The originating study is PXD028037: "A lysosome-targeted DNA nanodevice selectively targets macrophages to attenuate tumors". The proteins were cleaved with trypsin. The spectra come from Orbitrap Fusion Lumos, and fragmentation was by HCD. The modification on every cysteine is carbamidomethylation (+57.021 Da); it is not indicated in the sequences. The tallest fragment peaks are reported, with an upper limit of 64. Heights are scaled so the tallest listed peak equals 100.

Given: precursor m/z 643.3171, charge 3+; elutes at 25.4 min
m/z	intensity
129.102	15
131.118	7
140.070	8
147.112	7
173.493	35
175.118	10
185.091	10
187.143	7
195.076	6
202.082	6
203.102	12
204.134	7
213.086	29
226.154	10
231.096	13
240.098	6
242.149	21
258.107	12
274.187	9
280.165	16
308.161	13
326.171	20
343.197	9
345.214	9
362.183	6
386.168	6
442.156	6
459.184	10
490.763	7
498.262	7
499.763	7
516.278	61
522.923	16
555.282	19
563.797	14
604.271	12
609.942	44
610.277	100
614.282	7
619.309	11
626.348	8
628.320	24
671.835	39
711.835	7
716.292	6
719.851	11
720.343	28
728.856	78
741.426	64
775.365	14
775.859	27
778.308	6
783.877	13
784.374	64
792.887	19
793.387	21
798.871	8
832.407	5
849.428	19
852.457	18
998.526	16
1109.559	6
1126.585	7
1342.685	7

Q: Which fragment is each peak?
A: 147.112 y1+ +K; 204.134 y2+ +G; 516.278 y5+ +PNT; 741.426 y7+ +PK; 998.526 y9+ +EQ; 499.763 y9++; 1126.585 y10+ +Q; 563.797 y10++; 628.320 y11++ +E; 671.835 y12++ +S; 728.856 y13++ +N; 792.887 y14++ +Q; 849.428 y15++ +L; 231.096 b2+ +ET; 129.102 y1-H2O+; 498.262 y5-H2O+; 852.457 y8-NH3+; 490.763 y9-H2O++; 1109.559 y10-NH3+; 555.282 y10-NH3++; 619.309 y11-H2O++; 719.851 y13-H2O++; 720.343 y13-NH3++; 783.877 y14-H2O++; 784.374 y14-NH3++; 213.086 b2-H2O+; 326.171 b3-H2O+; 203.102 a2+; 202.082 int NS; 226.154 int PK; 240.098 int EQ-H2O; 242.149 int LQ; 258.107 int EQ; 343.197 int TLQ; 386.168 int QEQ; 459.184 int QNSE; 793.387 y14++ iso1

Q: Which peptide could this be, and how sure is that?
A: ETLQNSEQEQPKPNTGK [confident, 99%]

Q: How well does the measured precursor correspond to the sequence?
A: Calculated m/z 643.3167 implies an error of +0.6 ppm.